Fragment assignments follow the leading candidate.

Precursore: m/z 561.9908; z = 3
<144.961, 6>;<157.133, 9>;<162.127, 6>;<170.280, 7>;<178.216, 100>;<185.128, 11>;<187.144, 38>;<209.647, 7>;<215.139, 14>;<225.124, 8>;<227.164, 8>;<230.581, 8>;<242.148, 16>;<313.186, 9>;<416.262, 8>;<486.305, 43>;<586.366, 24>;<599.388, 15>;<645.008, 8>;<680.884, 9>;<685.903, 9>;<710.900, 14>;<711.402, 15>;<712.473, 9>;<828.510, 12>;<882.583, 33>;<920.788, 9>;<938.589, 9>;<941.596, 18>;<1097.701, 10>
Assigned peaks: 416.262 [y3], 586.366 [y5], 828.510 [y6], 941.596 [y7], 685.903 [y11(2+)], 185.128 [b2], 157.133 [a2]
Possible sequences:
  LAELC[+57.0215]GVLK[+114.0429]AVLQR (90%)
PTMs: carbamidomethylation on C5 and a diglycine remnant of ubiquitin on K9 | Calculated mass: 1682.9502 Da | Mass error: +0.2 ppm | Explained intensity: 19% | Bond coverage: 6 of 13 | Source protein: Importin-4 (IPO4, Q8TEX9) | Residues: 793-806 | Protein's organism: Homo sapiens | Neutral mass: 1682.951 Da | Residues the ladder does not order: L1-A2, L4-V7, A10-V11, L12-R14

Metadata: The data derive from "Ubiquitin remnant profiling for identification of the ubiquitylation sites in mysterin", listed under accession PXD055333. This sample is of Homo sapiens origin. Digestion: trypsin. MS instrument: Orbitrap Fusion Lumos | fragmentation: HCD.